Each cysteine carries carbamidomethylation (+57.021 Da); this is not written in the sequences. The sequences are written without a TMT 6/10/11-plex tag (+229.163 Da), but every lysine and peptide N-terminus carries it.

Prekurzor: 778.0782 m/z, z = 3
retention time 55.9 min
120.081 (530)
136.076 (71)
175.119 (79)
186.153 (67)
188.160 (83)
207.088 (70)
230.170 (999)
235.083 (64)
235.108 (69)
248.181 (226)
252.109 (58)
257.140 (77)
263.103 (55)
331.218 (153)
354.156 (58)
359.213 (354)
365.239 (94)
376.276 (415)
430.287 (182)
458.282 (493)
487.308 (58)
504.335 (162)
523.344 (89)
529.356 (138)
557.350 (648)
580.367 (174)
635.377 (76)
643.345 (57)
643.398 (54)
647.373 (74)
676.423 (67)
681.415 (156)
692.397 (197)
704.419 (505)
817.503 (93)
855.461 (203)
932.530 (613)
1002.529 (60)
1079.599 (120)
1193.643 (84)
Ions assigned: 230.17 (intact tag), 557.35 (b3), 932.53 (b6), 120.08 (Imm-F), 704.42 (b4), 458.28 (b2), 376.28 (y1), 359.21 (b1), 855.46 (y5), 692.40 (y4), 430.29 (a2), 504.34 (y2), 331.22 (a1), 529.36 (a3), 1079.60 (b7), 817.50 (b5), 1193.64 (b8), 635.38 (y3), 136.08 (Imm-Y), 235.11 (DF-CO internal), 676.42 (a4), 1002.53 (y6), 252.11 (NH internal), 487.31 (y2-NH3), 263.10 (DF internal)
Putative peptide: EVVFLDFNHFYGMQK
Certainty: 0.99
Modifications: only the fixed ones; Calculated mass: 2331.2128 Da; Mass error: +0.0 ppm; Intensity explained: 82%; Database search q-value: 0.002; Source protein: Phosphatidylinositol-specific phospholipase C, X domain containing 3 (Plcxd3, D4A1H2); Location: 138-152; Measured neutral mass: 2331.213 Da

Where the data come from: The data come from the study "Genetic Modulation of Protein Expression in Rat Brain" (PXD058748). organism=Rattus norvegicus. Brain proteomes of two parental rat strains and 29 HXB/BXH recombinant inbred strains were profiled by TMT-based proteomics to map genetic regulation of protein expression. Runs are fractions of pooled TMT-labelled samples, so individual strains are mixed within each run. Conditions of this sample: material: whole brain. Proteolytic enzyme: trypsin. Instrument = Orbitrap Fusion; fragmentation = HCD.